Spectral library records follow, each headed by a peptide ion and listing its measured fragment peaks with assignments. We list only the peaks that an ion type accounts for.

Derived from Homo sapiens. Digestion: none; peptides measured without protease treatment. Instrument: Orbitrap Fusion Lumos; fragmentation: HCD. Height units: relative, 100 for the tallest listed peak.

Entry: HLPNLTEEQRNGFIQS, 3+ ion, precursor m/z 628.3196
110.071: 22 (imm. H)
120.081: 40 (imm. F)
216.098: 26 (y2-H2O)
217.082: 28 (y2-NH3)
223.155: 59 (a2)
234.109: 23 (y2)
251.150: 100 (b2)
325.187: 7 (internal LPN)
338.691: 5 (b6^2)
462.245: 7 (b4)
575.330: 10 (b5)
609.813: 6 (b10^2)
658.369: 6 (b6-H2O)
695.345: 31 (b12^2)
695.851: 31 (b12^2 isotope)
760.373: 18 (b13-NH3^2)
768.881: 74 (b13^2)
805.416: 8 (b7)
825.424: 25 (b14^2)
825.925: 33 (b14^2 isotope)
880.933: 6 (b15-NH3^2)
934.459: 6 (b8)
Est. probability: 99%

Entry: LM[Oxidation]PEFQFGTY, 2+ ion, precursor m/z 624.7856
120.081: 97 (imm. F)
136.076: 67 (imm. Y)
182.081: 100 (y1)
197.129: 8 (b2-CH4SO)
261.127: 61 (b2)
265.118: 28 (y2-H2O)
283.129: 49 (y2)
306.145: 17 (internal FGT)
322.140: 32 (y3-H2O)
340.151: 8 (y3)
374.171: 47 (internal PEF)
423.199: 8 (internal FQF)
469.209: 31 (b4-H2O)
487.220: 22 (b4)
502.229: 75 (internal PEFQ)
570.293: 7 (b5-CH4SO)
597.273: 14 (y5-H2O)
634.289: 19 (b5)
649.301: 27 (internal PEFQF)
698.351: 13 (b6-CH4SO)
706.324: 8 (internal PEFQFG)
744.337: 15 (b6-H2O)
762.350: 50 (b6)
845.422: 13 (b7-CH4SO)
902.446: 8 (b8-CH4SO)
966.442: 11 (b8)
970.431: 48 (y8-H2O)
1050.469: 6 (b9-NH3)
Est. probability: 99%

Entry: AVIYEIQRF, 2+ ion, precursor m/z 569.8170
120.081: 6 (imm. F)
136.076: 14 (imm. Y)
143.118: 30 (a2)
166.086: 3 (y1)
171.113: 25 (b2)
185.165: 4 (internal VI-CO)
213.160: 2 (internal VI)
215.139: 1 (internal EI-CO)
242.150: 2 (internal IQ)
243.134: 1 (internal EI)
249.160: 14 (internal IY-CO)
265.118: 1 (internal YE-CO)
277.155: 6 (internal IY)
284.197: 10 (b3)
293.113: 4 (internal YE)
322.188: 5 (y2)
406.198: 4 (internal IYE)
428.222: 2 (y6^2)
433.219: 2 (y3-NH3)
450.246: 10 (y3)
527.295: 2 (internal EIQR)
563.331: 22 (y4)
674.363: 1 (y5-H2O)
675.345: 1 (y5-NH3)
692.373: 48 (y5)
837.422: 1 (y6-H2O)
838.412: 2 (y6-NH3)
855.437: 100 (y6)
951.496: 1 (y7-NH3)
968.520: 50 (y7)
Est. probability: 99%

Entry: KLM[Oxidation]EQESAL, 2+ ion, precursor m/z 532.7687
131.082: 10 (internal SA-CO)
132.102: 97 (y1)
159.076: 17 (internal SA)
185.129: 6 (y2-H2O)
199.071: 13 (internal ES-H2O)
203.139: 56 (y2)
217.082: 2 (internal ES)
240.098: 5 (internal EQ-H2O)
242.186: 7 (b2)
258.108: 8 (internal EQ)
261.126: 3 (internal LM[Oxidation])
277.085: 5 (internal M[Oxidation]E)
290.171: 5 (y3)
323.665: 11 (b5^2)
325.223: 6 (b3-CH4SO)
369.141: 3 (internal EQE-H2O)
371.212: 3 (b3-H2O)
379.181: 4 (b6-H2O^2)
387.152: 3 (internal EQE)
388.186: 11 (b6^2)
389.222: 28 (b3)
405.144: 5 (internal M[Oxidation]EQ)
422.697: 28 (b7-H2O^2)
431.702: 10 (b7^2)
458.214: 4 (b8-H2O^2)
467.220: 4 (b8^2)
500.252: 4 (b4-H2O)
518.265: 13 (b4)
582.328: 3 (b5-CH4SO)
628.311: 6 (b5-H2O)
629.297: 11 (b5-NH3)
646.323: 34 (b5)
711.368: 7 (b6-CH4SO)
747.370: 5 (a6)
757.355: 7 (b6-H2O)
758.344: 7 (b6-NH3)
775.366: 52 (b6)
798.400: 17 (b7-CH4SO)
834.402: 9 (a7)
844.387: 90 (b7-H2O)
862.398: 73 (b7)
869.436: 36 (b8-CH4SO)
905.440: 14 (a8)
915.424: 26 (b8-H2O)
933.435: 100 (b8)
Est. probability: 99%

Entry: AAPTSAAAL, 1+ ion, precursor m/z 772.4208
115.087: 3 (a2)
143.081: 5 (b2)
159.076: 5 (internal SA)
169.097: 4 (internal AP)
171.113: 18 (internal PT-CO)
181.097: 16 (internal PT-H2O)
199.108: 33 (internal PT)
203.139: 7 (y2)
212.103: 9 (internal SAA-H2O)
214.119: 6 (internal AAA)
230.113: 17 (internal SAA)
240.134: 6 (b3)
252.134: 5 (internal APT-H2O)
268.129: 44 (internal PTS-H2O)
270.145: 9 (internal APT)
274.176: 3 (y3)
286.140: 24 (internal PTS)
301.150: 22 (internal SAAA)
323.171: 6 (b4-H2O)
331.160: 4 (internal TSAA)
341.182: 11 (b4)
357.177: 47 (internal APTS)
400.219: 21 (a5)
410.203: 51 (b5-H2O)
414.235: 4 (y5-H2O)
428.214: 78 (b5)
432.245: 4 (y5)
471.256: 28 (a6)
481.240: 65 (b6-H2O)
499.251: 100 (b6)
542.294: 24 (a7)
552.278: 31 (b7-H2O)
570.288: 60 (b7)
612.335: 12 (y7-H2O)
613.331: 8 (a8)
623.314: 13 (b8-H2O)
630.346: 53 (y7)
641.326: 18 (b8)
Est. probability: 99%